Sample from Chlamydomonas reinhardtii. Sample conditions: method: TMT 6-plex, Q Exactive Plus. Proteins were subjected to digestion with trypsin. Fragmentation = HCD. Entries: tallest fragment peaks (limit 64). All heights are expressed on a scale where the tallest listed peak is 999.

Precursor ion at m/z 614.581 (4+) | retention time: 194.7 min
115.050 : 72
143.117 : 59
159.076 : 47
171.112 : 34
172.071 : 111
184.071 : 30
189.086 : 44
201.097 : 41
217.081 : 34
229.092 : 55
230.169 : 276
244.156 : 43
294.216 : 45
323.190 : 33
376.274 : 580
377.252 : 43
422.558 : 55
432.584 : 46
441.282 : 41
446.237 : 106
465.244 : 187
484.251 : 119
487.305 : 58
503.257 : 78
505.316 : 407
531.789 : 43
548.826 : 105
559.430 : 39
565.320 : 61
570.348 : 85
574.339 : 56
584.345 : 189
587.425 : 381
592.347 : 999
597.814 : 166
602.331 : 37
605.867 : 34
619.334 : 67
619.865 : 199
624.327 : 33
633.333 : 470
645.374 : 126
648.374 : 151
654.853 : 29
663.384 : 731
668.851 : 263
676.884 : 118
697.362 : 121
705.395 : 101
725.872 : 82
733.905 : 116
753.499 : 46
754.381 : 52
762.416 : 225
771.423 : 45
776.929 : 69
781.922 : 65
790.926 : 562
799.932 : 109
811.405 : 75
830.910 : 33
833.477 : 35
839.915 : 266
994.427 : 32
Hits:
1. [+229.1629]-K[+229.1629]PS[+79.9663]QTGGAAGGGGGGLASEK[+229.1629] at M+1 (prob. 98%)
PTMs: a TMT 6/10/11-plex tag on the N-terminus, a TMT 6/10/11-plex tag on K1, phosphorylation on S3 and a TMT 6/10/11-plex tag on K20; Monoisotopic mass: 2453.2884 Da; Intensity explained: 85%; Cleavages seen: 13 of 19; Protein match: SAM domain-containing protein (CHLRE_01g004550v5, A0A2K3E531); Organism: Chlamydomonas reinhardtii; Observed mass: 2454.295 Da (M+1 peak)
Assigned peaks: 376.274 -> y1 | 505.316 -> y2 | 592.347 -> y3 | 663.384 -> y4 | 587.425 -> b1 | 294.216 -> b1++ | 597.814 -> b7++ | 633.333 -> b8++ | 668.851 -> b9++ | 697.362 -> b10++ | 725.872 -> b11++ | 754.381 -> b12++ | 811.405 -> b14++ | 839.915 -> b15++ | 487.305 -> y2-H2O | 244.156 -> y2-H2O++ | 574.339 -> y3-H2O | 645.374 -> y4-H2O | 323.190 -> y4-H2O++ | 753.499 -> b3-H3PO4 | 377.252 -> b3-H3PO4++ | 441.282 -> b4-H3PO4++ | 531.789 -> b5-H2O++ | 548.826 -> b7-H3PO4++ | 584.345 -> b8-H3PO4++ | 624.327 -> b8-H2O++ | 619.865 -> b9-H3PO4++ | 648.374 -> b10-H3PO4++ | 676.884 -> b11-H3PO4++ | 705.395 -> b12-H3PO4++ | 733.905 -> b13-H3PO4++ | 762.416 -> b14-H3PO4++ | 790.926 -> b15-H3PO4++ | 830.910 -> b15-H2O++ | 559.430 -> a1 | 115.050 -> internal GG | 143.117 -> internal GL-CO | 159.076 -> internal TG | 171.112 -> internal GL | 172.071 -> internal GGG | 189.086 -> internal SE-CO | 217.081 -> internal SE | 229.092 -> internal GGGG | 230.169 -> tag ion